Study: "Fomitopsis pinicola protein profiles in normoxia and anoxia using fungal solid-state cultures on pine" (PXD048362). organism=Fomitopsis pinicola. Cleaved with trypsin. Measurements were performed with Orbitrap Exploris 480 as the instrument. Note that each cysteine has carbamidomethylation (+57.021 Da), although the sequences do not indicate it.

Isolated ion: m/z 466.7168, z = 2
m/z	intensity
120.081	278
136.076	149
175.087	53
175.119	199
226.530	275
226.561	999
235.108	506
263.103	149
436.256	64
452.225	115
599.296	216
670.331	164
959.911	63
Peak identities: 235.108 (a2); 120.081 (immonium F); 599.296 (y5); 175.119 (y1); 670.331 (y6); 263.103 (b2); 136.076 (immonium Y); 452.225 (y4)
Call: DFAFGYGR (99%)
Modifications: none; Chemical formula: C44H57N11O12; Monoisotopic mass: 931.4188 Da; Share of listed intensity explained: 55%; Cleavages seen: 4 of 7; Observed mass: 931.419 Da; Order not shown by the fragments: D1-F2, G5-G7